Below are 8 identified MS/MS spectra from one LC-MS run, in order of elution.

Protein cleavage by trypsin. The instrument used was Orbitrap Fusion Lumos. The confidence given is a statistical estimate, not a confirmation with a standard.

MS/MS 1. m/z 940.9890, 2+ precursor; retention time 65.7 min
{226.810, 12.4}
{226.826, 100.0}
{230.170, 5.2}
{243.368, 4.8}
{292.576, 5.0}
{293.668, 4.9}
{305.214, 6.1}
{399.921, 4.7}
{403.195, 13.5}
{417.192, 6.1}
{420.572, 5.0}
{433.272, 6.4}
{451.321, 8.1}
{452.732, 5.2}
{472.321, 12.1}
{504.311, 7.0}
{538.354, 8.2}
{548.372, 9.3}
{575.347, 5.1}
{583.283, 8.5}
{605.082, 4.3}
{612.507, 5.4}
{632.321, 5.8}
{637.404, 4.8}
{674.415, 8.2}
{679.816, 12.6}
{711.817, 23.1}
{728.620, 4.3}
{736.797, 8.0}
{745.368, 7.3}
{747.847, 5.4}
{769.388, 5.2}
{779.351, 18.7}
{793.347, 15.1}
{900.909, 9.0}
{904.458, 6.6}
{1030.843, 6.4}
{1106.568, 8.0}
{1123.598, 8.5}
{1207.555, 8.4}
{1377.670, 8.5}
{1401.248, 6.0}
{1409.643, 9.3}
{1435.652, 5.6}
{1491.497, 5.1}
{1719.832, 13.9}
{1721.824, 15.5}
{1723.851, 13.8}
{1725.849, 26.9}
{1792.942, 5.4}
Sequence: [TMTpro]-GAAAVSTDEMGDIIAR
Confidence in the match: fairly high
Runners-up: none found
Precursor error: +0.0 ppm
Share of listed intensity explained: 17%
Residues the ladder does not order: G1-A2, S6-D8, M10-D12, I13-R16
Labelled peaks:
{226.810, 12.4} <?>
{226.826, 100.0} <?>
{230.170, 5.2} <?>
{243.368, 4.8} <?>
{292.576, 5.0} <?>
{293.668, 4.9} <?>
{305.214, 6.1} <whole tag>
{399.921, 4.7} <?>
{403.195, 13.5} <?>
{417.192, 6.1} <?>
{420.572, 5.0} <?>
{433.272, 6.4} <b(2)+>
{451.321, 8.1} <?>
{452.732, 5.2} <y(8)++>
{472.321, 12.1} <y(4)+>
{504.311, 7.0} <b(3)+>
{538.354, 8.2} <?>
{548.372, 9.3} <?>
{575.347, 5.1} <b(4)+>
{583.283, 8.5} <?>
{605.082, 4.3} <?>
{612.507, 5.4} <?>
{632.321, 5.8} <?>
{637.404, 4.8} <?>
{674.415, 8.2} <b(5)+>
{679.816, 12.6} <?>
{711.817, 23.1} <?>
{728.620, 4.3} <?>
{736.797, 8.0} <?>
{745.368, 7.3} <?>
{747.847, 5.4} <?>
{769.388, 5.2} <?>
{779.351, 18.7} <?>
{793.347, 15.1} <?>
{900.909, 9.0} <?>
{904.458, 6.6} <y(8)+>
{1030.843, 6.4} <?>
{1106.568, 8.0} <b(9)+>
{1123.598, 8.5} <?>
{1207.555, 8.4} <y(11)+>
{1377.670, 8.5} <y(13)+>
{1401.248, 6.0} <?>
{1409.643, 9.3} <b(12)+>
{1435.652, 5.6} <?>
{1491.497, 5.1} <?>
{1719.832, 13.9} <?>
{1721.824, 15.5} <?>
{1723.851, 13.8} <?>
{1725.849, 26.9} <?>
{1792.942, 5.4} <?>

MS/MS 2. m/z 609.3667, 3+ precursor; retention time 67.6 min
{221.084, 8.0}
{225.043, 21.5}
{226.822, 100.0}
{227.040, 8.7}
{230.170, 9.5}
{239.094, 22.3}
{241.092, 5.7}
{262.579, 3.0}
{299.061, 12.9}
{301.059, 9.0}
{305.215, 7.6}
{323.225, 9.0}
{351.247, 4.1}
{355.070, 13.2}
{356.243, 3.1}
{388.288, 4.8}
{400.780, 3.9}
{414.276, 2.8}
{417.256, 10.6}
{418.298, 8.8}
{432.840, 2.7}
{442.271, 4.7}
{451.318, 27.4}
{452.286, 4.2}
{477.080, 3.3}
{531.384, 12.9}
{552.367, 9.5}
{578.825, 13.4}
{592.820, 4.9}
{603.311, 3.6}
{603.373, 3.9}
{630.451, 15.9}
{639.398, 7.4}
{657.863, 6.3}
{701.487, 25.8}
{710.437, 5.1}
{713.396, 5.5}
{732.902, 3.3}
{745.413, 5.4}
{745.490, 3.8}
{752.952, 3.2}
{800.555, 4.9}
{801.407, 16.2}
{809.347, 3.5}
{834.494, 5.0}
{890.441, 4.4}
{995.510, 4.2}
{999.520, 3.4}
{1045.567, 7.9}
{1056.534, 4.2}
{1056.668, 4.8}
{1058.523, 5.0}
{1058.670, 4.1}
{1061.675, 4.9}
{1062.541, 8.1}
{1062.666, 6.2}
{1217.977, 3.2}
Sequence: [TMTpro]-LIVAVNSDASTK[TMTpro]
Confidence in the match: high
Runners-up: none found
Precursor error: -1.3 ppm
Share of listed intensity explained: 24%
Residues the ladder does not order: N6-D8
Labelled peaks:
{221.084, 8.0} <?>
{225.043, 21.5} <?>
{226.822, 100.0} <?>
{227.040, 8.7} <?>
{230.170, 9.5} <?>
{239.094, 22.3} <?>
{241.092, 5.7} <?>
{262.579, 3.0} <?>
{299.061, 12.9} <?>
{301.059, 9.0} <?>
{305.215, 7.6} <whole tag>
{323.225, 9.0} <?>
{351.247, 4.1} <?>
{355.070, 13.2} <?>
{356.243, 3.1} <?>
{388.288, 4.8} <?>
{400.780, 3.9} <?>
{414.276, 2.8} <?>
{417.256, 10.6} <?>
{418.298, 8.8} <b(1)+>
{432.840, 2.7} <?>
{442.271, 4.7} <?>
{451.318, 27.4} <y(1)+>
{452.286, 4.2} <?>
{477.080, 3.3} <?>
{531.384, 12.9} <b(2)+>
{552.367, 9.5} <y(2)+>
{578.825, 13.4} <?>
{592.820, 4.9} <?>
{603.311, 3.6} <?>
{603.373, 3.9} <?>
{630.451, 15.9} <b(3)+>
{639.398, 7.4} <y(3)+>
{657.863, 6.3} <?>
{701.487, 25.8} <b(4)+>
{710.437, 5.1} <y(4)+>
{713.396, 5.5} <?>
{732.902, 3.3} <?>
{745.413, 5.4} <?>
{745.490, 3.8} <?>
{752.952, 3.2} <?>
{800.555, 4.9} <b(5)+>
{801.407, 16.2} <?>
{809.347, 3.5} <?>
{834.494, 5.0} <?>
{890.441, 4.4} <?>
{995.510, 4.2} <?>
{999.520, 3.4} <?>
{1045.567, 7.9} <?>
{1056.534, 4.2} <?>
{1056.668, 4.8} <?>
{1058.523, 5.0} <?>
{1058.670, 4.1} <?>
{1061.675, 4.9} <?>
{1062.541, 8.1} <?>
{1062.666, 6.2} <?>
{1217.977, 3.2} <?>

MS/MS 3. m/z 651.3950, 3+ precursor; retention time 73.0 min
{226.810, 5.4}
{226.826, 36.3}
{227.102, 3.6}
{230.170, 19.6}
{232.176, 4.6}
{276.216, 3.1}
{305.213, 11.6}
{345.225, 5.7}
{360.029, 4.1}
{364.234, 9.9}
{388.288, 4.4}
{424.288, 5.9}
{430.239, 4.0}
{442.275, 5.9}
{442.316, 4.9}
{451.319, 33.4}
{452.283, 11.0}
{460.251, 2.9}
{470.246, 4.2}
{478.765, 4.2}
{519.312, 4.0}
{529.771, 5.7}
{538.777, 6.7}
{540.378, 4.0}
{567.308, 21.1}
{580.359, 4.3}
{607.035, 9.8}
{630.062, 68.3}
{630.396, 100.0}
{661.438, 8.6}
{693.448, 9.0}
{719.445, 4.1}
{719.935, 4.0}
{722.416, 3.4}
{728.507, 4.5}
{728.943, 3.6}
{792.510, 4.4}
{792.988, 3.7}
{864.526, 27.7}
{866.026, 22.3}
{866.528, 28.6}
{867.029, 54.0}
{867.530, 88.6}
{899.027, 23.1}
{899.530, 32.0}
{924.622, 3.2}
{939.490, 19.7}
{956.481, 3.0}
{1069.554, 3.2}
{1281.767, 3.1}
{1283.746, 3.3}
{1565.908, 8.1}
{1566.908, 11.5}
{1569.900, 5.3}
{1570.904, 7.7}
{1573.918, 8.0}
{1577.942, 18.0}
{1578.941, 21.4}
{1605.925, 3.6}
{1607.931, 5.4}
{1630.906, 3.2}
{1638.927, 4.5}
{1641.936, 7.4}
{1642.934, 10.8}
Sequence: [TMTpro]-FDLEM[Oxidation]LK[TMTpro]K[TMTpro]
Confidence in the match: fairly high
Runners-up: none found
Precursor error: -0.1 ppm
Share of listed intensity explained: 32%
Residues the ladder does not order: L3-M5
Labelled peaks:
{226.810, 5.4} <?>
{226.826, 36.3} <?>
{227.102, 3.6} <?>
{230.170, 19.6} <?>
{232.176, 4.6} <?>
{276.216, 3.1} <?>
{305.213, 11.6} <whole tag>
{345.225, 5.7} <?>
{360.029, 4.1} <?>
{364.234, 9.9} <?>
{388.288, 4.4} <?>
{424.288, 5.9} <a(1)+>
{430.239, 4.0} <?>
{442.275, 5.9} <?>
{442.316, 4.9} <y(2)++>
{451.319, 33.4} <y(1)+>
{452.283, 11.0} <b(1)+>
{460.251, 2.9} <?>
{470.246, 4.2} <?>
{478.765, 4.2} <?>
{519.312, 4.0} <?>
{529.771, 5.7} <?>
{538.777, 6.7} <?>
{540.378, 4.0} <?>
{567.308, 21.1} <b(2)+>
{580.359, 4.3} <?>
{607.035, 9.8} <?>
{630.062, 68.3} <prec-CH4SO+++>
{630.396, 100.0} <prec-CH4SO+++ M+1>
{661.438, 8.6} <y(6)-CH4SO++>
{693.448, 9.0} <y(6)++>
{719.445, 4.1} <?>
{719.935, 4.0} <?>
{722.416, 3.4} <?>
{728.507, 4.5} <?>
{728.943, 3.6} <?>
{792.510, 4.4} <?>
{792.988, 3.7} <?>
{864.526, 27.7} <?>
{866.026, 22.3} <?>
{866.528, 28.6} <?>
{867.029, 54.0} <?>
{867.530, 88.6} <?>
{899.027, 23.1} <?>
{899.530, 32.0} <?>
{924.622, 3.2} <?>
{939.490, 19.7} <?>
{956.481, 3.0} <b(5)+>
{1069.554, 3.2} <b(6)+>
{1281.767, 3.1} <?>
{1283.746, 3.3} <?>
{1565.908, 8.1} <?>
{1566.908, 11.5} <?>
{1569.900, 5.3} <?>
{1570.904, 7.7} <?>
{1573.918, 8.0} <?>
{1577.942, 18.0} <?>
{1578.941, 21.4} <?>
{1605.925, 3.6} <?>
{1607.931, 5.4} <?>
{1630.906, 3.2} <?>
{1638.927, 4.5} <?>
{1641.936, 7.4} <?>
{1642.934, 10.8} <?>

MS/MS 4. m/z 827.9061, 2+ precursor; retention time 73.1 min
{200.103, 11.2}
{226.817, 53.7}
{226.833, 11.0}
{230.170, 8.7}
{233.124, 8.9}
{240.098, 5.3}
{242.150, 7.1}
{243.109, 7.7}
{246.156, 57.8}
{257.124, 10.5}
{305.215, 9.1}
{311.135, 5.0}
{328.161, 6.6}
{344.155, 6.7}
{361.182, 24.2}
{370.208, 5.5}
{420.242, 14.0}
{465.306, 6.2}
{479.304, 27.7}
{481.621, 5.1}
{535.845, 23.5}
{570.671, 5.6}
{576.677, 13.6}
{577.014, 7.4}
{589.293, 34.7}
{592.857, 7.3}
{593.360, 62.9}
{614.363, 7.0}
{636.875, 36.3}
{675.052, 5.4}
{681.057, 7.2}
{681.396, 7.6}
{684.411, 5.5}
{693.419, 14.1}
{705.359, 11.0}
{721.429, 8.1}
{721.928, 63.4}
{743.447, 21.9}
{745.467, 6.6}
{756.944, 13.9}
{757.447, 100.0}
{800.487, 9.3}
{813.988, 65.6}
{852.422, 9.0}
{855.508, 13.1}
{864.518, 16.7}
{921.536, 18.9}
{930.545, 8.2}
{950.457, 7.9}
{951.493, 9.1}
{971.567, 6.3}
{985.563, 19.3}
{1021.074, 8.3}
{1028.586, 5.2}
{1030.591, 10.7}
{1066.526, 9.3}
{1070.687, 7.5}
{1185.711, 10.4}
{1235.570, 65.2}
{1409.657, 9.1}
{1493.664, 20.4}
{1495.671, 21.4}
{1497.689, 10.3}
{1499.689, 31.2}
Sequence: [TMTpro]-DGPMFVDLDDAR
Confidence in the match: high
Runners-up: none found
Precursor error: -1.0 ppm
Share of listed intensity explained: 23%
Residues the ladder does not order: G2-M4, L8-D9, A11-R12
Labelled peaks:
{200.103, 11.2} <?>
{226.817, 53.7} <?>
{226.833, 11.0} <?>
{230.170, 8.7} <?>
{233.124, 8.9} <?>
{240.098, 5.3} <?>
{242.150, 7.1} <?>
{243.109, 7.7} <?>
{246.156, 57.8} <y(2)+>
{257.124, 10.5} <?>
{305.215, 9.1} <whole tag>
{311.135, 5.0} <?>
{328.161, 6.6} <?>
{344.155, 6.7} <y(3)-NH3+>
{361.182, 24.2} <y(3)+>
{370.208, 5.5} <?>
{420.242, 14.0} <b(1)+>
{465.306, 6.2} <?>
{479.304, 27.7} <?>
{481.621, 5.1} <?>
{535.845, 23.5} <?>
{570.671, 5.6} <?>
{576.677, 13.6} <?>
{577.014, 7.4} <?>
{589.293, 34.7} <y(5)+>
{592.857, 7.3} <?>
{593.360, 62.9} <?>
{614.363, 7.0} <?>
{636.875, 36.3} <?>
{675.052, 5.4} <?>
{681.057, 7.2} <?>
{681.396, 7.6} <?>
{684.411, 5.5} <?>
{693.419, 14.1} <?>
{705.359, 11.0} <b(4)+>
{721.429, 8.1} <?>
{721.928, 63.4} <?>
{743.447, 21.9} <?>
{745.467, 6.6} <?>
{756.944, 13.9} <?>
{757.447, 100.0} <?>
{800.487, 9.3} <?>
{813.988, 65.6} <?>
{852.422, 9.0} <b(5)+>
{855.508, 13.1} <?>
{864.518, 16.7} <?>
{921.536, 18.9} <?>
{930.545, 8.2} <?>
{950.457, 7.9} <y(8)+>
{951.493, 9.1} <b(6)+>
{971.567, 6.3} <?>
{985.563, 19.3} <?>
{1021.074, 8.3} <?>
{1028.586, 5.2} <?>
{1030.591, 10.7} <?>
{1066.526, 9.3} <b(7)+>
{1070.687, 7.5} <?>
{1185.711, 10.4} <?>
{1235.570, 65.2} <y(11)+>
{1409.657, 9.1} <b(10)+>
{1493.664, 20.4} <?>
{1495.671, 21.4} <?>
{1497.689, 10.3} <?>
{1499.689, 31.2} <?>

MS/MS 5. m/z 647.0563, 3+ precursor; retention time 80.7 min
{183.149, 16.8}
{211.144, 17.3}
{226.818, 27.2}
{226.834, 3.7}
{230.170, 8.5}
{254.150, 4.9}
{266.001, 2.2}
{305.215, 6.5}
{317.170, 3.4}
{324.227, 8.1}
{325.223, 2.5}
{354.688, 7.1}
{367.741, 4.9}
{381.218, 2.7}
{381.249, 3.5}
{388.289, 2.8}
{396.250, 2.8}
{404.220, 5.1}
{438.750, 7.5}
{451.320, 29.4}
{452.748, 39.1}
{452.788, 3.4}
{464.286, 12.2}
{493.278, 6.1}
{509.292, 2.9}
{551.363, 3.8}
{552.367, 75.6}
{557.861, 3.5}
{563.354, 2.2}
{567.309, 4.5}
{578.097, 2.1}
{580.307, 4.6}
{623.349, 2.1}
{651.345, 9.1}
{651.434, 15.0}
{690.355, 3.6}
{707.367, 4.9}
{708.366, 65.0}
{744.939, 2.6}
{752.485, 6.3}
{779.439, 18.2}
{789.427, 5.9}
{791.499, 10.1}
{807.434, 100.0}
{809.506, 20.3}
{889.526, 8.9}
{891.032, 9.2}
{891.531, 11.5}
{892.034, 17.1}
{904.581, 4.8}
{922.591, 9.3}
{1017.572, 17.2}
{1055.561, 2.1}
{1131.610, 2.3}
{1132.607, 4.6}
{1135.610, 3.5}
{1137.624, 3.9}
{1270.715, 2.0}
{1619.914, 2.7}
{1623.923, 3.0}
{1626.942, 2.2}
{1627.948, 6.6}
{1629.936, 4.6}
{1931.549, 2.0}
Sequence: [TMTpro]-GMSAGVPILGTVTK[TMTpro]
Confidence in the match: high
Runners-up: none found
Precursor error: +0.1 ppm
Share of listed intensity explained: 67%
Residues the ladder does not order: G1-M2, P7-I8
Labelled peaks:
{183.149, 16.8} <int(PI-CO)>
{211.144, 17.3} <int(PI)>
{226.818, 27.2} <?>
{226.834, 3.7} <?>
{230.170, 8.5} <?>
{254.150, 4.9} <int(GVP)>
{266.001, 2.2} <?>
{305.215, 6.5} <whole tag>
{317.170, 3.4} <?>
{324.227, 8.1} <int(PIL)>
{325.223, 2.5} <?>
{354.688, 7.1} <?>
{367.741, 4.9} <y(4)-H2O++>
{381.218, 2.7} <?>
{381.249, 3.5} <int(PILG)>
{388.289, 2.8} <?>
{396.250, 2.8} <y(5)-H2O++>
{404.220, 5.1} <?>
{438.750, 7.5} <?>
{451.320, 29.4} <y(1)+>
{452.748, 39.1} <?>
{452.788, 3.4} <y(6)-H2O++>
{464.286, 12.2} <?>
{493.278, 6.1} <b(2)+>
{509.292, 2.9} <?>
{551.363, 3.8} <?>
{552.367, 75.6} <y(2)+>
{557.861, 3.5} <y(8)-H2O++>
{563.354, 2.2} <?>
{567.309, 4.5} <?>
{578.097, 2.1} <?>
{580.307, 4.6} <b(3)+>
{623.349, 2.1} <a(4)+>
{651.345, 9.1} <b(4)+>
{651.434, 15.0} <y(3)+>
{690.355, 3.6} <b(5)-H2O+>
{707.367, 4.9} <?>
{708.366, 65.0} <b(5)+>
{744.939, 2.6} <?>
{752.485, 6.3} <y(4)+>
{779.439, 18.2} <a(6)+>
{789.427, 5.9} <b(6)-H2O+>
{791.499, 10.1} <y(5)-H2O+>
{807.434, 100.0} <b(6)+>
{809.506, 20.3} <y(5)+>
{889.526, 8.9} <?>
{891.032, 9.2} <?>
{891.531, 11.5} <?>
{892.034, 17.1} <?>
{904.581, 4.8} <y(6)-H2O+>
{922.591, 9.3} <y(6)+>
{1017.572, 17.2} <b(8)+>
{1055.561, 2.1} <?>
{1131.610, 2.3} <?>
{1132.607, 4.6} <?>
{1135.610, 3.5} <?>
{1137.624, 3.9} <?>
{1270.715, 2.0} <b(11)-H2O+>
{1619.914, 2.7} <?>
{1623.923, 3.0} <?>
{1626.942, 2.2} <?>
{1627.948, 6.6} <?>
{1629.936, 4.6} <?>
{1931.549, 2.0} <?>

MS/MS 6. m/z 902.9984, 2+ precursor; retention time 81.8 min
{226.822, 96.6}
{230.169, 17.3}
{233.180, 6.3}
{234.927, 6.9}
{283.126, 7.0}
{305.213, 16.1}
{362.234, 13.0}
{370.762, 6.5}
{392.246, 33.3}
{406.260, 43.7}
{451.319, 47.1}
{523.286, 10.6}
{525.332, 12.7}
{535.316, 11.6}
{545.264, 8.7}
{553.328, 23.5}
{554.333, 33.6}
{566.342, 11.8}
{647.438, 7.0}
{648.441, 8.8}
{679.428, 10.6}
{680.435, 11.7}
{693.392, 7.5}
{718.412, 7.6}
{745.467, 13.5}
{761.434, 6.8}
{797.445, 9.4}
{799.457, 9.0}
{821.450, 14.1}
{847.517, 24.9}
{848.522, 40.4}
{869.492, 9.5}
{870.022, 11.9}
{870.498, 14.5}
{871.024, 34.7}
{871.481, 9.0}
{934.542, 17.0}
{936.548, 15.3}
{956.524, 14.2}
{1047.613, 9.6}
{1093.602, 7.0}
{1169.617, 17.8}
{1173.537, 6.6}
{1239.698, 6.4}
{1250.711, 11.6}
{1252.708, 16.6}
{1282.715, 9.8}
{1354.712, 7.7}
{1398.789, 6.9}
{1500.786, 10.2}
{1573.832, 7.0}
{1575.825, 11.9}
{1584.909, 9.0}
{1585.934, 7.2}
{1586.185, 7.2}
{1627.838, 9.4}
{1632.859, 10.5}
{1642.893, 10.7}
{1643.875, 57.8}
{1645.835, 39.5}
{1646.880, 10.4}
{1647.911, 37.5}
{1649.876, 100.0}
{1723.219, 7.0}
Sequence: [TMTpro]-SMIGQLLNVGPSER
Confidence in the match: fairly high
Runners-up: none found
Precursor error: -0.8 ppm
Share of listed intensity explained: 13%
Residues the ladder does not order: N8-V9, G10-R14
Labelled peaks:
{226.822, 96.6} <?>
{230.169, 17.3} <?>
{233.180, 6.3} <?>
{234.927, 6.9} <?>
{283.126, 7.0} <?>
{305.213, 16.1} <whole tag>
{362.234, 13.0} <?>
{370.762, 6.5} <?>
{392.246, 33.3} <b(1)+>
{406.260, 43.7} <?>
{451.319, 47.1} <?>
{523.286, 10.6} <b(2)+>
{525.332, 12.7} <?>
{535.316, 11.6} <?>
{545.264, 8.7} <y(5)+>
{553.328, 23.5} <?>
{554.333, 33.6} <?>
{566.342, 11.8} <?>
{647.438, 7.0} <?>
{648.441, 8.8} <?>
{679.428, 10.6} <?>
{680.435, 11.7} <?>
{693.392, 7.5} <b(4)+>
{718.412, 7.6} <?>
{745.467, 13.5} <?>
{761.434, 6.8} <?>
{797.445, 9.4} <?>
{799.457, 9.0} <?>
{821.450, 14.1} <b(5)+>
{847.517, 24.9} <?>
{848.522, 40.4} <?>
{869.492, 9.5} <?>
{870.022, 11.9} <?>
{870.498, 14.5} <?>
{871.024, 34.7} <?>
{871.481, 9.0} <?>
{934.542, 17.0} <b(6)+>
{936.548, 15.3} <?>
{956.524, 14.2} <?>
{1047.613, 9.6} <b(7)+>
{1093.602, 7.0} <?>
{1169.617, 17.8} <y(11)+>
{1173.537, 6.6} <?>
{1239.698, 6.4} <?>
{1250.711, 11.6} <?>
{1252.708, 16.6} <?>
{1282.715, 9.8} <y(12)+>
{1354.712, 7.7} <?>
{1398.789, 6.9} <?>
{1500.786, 10.2} <?>
{1573.832, 7.0} <?>
{1575.825, 11.9} <?>
{1584.909, 9.0} <?>
{1585.934, 7.2} <?>
{1586.185, 7.2} <?>
{1627.838, 9.4} <?>
{1632.859, 10.5} <?>
{1642.893, 10.7} <?>
{1643.875, 57.8} <?>
{1645.835, 39.5} <?>
{1646.880, 10.4} <?>
{1647.911, 37.5} <?>
{1649.876, 100.0} <?>
{1723.219, 7.0} <?>

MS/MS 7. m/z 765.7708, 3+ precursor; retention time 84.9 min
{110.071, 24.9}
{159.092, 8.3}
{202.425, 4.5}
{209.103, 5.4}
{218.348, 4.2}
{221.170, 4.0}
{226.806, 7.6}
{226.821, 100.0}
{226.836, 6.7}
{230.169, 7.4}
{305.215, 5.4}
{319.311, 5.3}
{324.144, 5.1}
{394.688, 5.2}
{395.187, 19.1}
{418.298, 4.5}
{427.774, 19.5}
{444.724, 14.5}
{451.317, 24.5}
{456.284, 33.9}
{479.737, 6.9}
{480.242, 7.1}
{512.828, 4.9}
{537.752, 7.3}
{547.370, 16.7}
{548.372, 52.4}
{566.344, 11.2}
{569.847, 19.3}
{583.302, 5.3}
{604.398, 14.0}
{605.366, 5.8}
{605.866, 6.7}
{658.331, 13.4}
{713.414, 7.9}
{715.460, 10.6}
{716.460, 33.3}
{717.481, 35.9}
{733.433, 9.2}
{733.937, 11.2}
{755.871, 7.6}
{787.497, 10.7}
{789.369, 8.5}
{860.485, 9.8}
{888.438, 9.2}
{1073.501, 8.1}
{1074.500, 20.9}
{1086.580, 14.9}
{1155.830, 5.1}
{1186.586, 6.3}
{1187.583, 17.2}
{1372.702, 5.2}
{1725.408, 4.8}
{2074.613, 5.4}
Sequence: [TMTpro]-LSVLHGINAPEFFDK[TMTpro]
Confidence in the match: high
Runners-up: none found
Precursor error: -0.6 ppm
Share of listed intensity explained: 34%
Residues the ladder does not order: S2-V3, P10-E11
Labelled peaks:
{110.071, 24.9} <immonium H>
{159.092, 8.3} <?>
{202.425, 4.5} <?>
{209.103, 5.4} <?>
{218.348, 4.2} <?>
{221.170, 4.0} <?>
{226.806, 7.6} <?>
{226.821, 100.0} <?>
{226.836, 6.7} <?>
{230.169, 7.4} <?>
{305.215, 5.4} <whole tag>
{319.311, 5.3} <?>
{324.144, 5.1} <?>
{394.688, 5.2} <?>
{395.187, 19.1} <?>
{418.298, 4.5} <b(1)+>
{427.774, 19.5} <b(5)++>
{444.724, 14.5} <?>
{451.317, 24.5} <y(1)+>
{456.284, 33.9} <b(6)++>
{479.737, 6.9} <?>
{480.242, 7.1} <?>
{512.828, 4.9} <b(7)++>
{537.752, 7.3} <?>
{547.370, 16.7} <?>
{548.372, 52.4} <?>
{566.344, 11.2} <y(2)+>
{569.847, 19.3} <b(8)++>
{583.302, 5.3} <?>
{604.398, 14.0} <b(3)+>
{605.366, 5.8} <b(9)++>
{605.866, 6.7} <b(9)++ M+1>
{658.331, 13.4} <?>
{713.414, 7.9} <y(3)+>
{715.460, 10.6} <?>
{716.460, 33.3} <?>
{717.481, 35.9} <b(4)+>
{733.433, 9.2} <?>
{733.937, 11.2} <?>
{755.871, 7.6} <?>
{787.497, 10.7} <?>
{789.369, 8.5} <?>
{860.485, 9.8} <y(4)+>
{888.438, 9.2} <?>
{1073.501, 8.1} <?>
{1074.500, 20.9} <?>
{1086.580, 14.9} <y(6)+>
{1155.830, 5.1} <?>
{1186.586, 6.3} <?>
{1187.583, 17.2} <?>
{1372.702, 5.2} <?>
{1725.408, 4.8} <?>
{2074.613, 5.4} <?>

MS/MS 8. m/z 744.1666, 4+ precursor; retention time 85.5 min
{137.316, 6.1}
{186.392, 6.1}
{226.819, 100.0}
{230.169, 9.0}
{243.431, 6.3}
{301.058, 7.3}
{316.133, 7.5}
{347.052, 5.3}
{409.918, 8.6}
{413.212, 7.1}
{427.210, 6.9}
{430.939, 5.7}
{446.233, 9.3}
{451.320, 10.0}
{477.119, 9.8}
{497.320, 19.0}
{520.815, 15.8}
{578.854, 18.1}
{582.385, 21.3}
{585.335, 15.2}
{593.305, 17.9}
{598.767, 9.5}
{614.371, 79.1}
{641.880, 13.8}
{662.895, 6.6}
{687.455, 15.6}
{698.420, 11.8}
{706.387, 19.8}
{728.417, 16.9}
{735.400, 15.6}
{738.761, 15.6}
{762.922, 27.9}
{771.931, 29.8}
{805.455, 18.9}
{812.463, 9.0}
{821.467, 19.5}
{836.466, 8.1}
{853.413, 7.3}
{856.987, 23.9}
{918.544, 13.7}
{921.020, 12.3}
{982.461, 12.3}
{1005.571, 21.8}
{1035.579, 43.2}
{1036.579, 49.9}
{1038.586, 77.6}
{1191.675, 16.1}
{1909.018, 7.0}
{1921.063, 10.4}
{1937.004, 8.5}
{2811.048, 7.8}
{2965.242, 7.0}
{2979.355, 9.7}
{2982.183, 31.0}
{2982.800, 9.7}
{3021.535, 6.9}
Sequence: [TMTpro]-QK[TMTpro]QYAPMSVAQQSLVLFAAER
Confidence in the match: high
Runners-up: none found
Precursor error: -1.0 ppm
Share of listed intensity explained: 37%
Residues the ladder does not order: Q1-Q3, A18-R21
Labelled peaks:
{137.316, 6.1} <?>
{186.392, 6.1} <?>
{226.819, 100.0} <?>
{230.169, 9.0} <?>
{243.431, 6.3} <?>
{301.058, 7.3} <?>
{316.133, 7.5} <int(PMS)>
{347.052, 5.3} <?>
{409.918, 8.6} <?>
{413.212, 7.1} <?>
{427.210, 6.9} <?>
{430.939, 5.7} <?>
{446.233, 9.3} <y(4)+>
{451.320, 10.0} <?>
{477.119, 9.8} <?>
{497.320, 19.0} <b(3)++>
{520.815, 15.8} <?>
{578.854, 18.1} <b(4)++>
{582.385, 21.3} <?>
{585.335, 15.2} <?>
{593.305, 17.9} <y(5)+>
{598.767, 9.5} <?>
{614.371, 79.1} <b(5)++>
{641.880, 13.8} <?>
{662.895, 6.6} <b(6)++>
{687.455, 15.6} <?>
{698.420, 11.8} <?>
{706.387, 19.8} <y(6)+>
{728.417, 16.9} <b(7)++>
{735.400, 15.6} <?>
{738.761, 15.6} <?>
{762.922, 27.9} <b(8)-H2O++>
{771.931, 29.8} <b(8)++>
{805.455, 18.9} <y(7)+>
{812.463, 9.0} <b(9)-H2O++>
{821.467, 19.5} <b(9)++>
{836.466, 8.1} <?>
{853.413, 7.3} <?>
{856.987, 23.9} <b(10)++>
{918.544, 13.7} <y(8)+>
{921.020, 12.3} <b(11)++>
{982.461, 12.3} <?>
{1005.571, 21.8} <y(9)+>
{1035.579, 43.2} <?>
{1036.579, 49.9} <?>
{1038.586, 77.6} <?>
{1191.675, 16.1} <?>
{1909.018, 7.0} <?>
{1921.063, 10.4} <?>
{1937.004, 8.5} <?>
{2811.048, 7.8} <?>
{2965.242, 7.0} <?>
{2979.355, 9.7} <?>
{2982.183, 31.0} <?>
{2982.800, 9.7} <?>
{3021.535, 6.9} <?>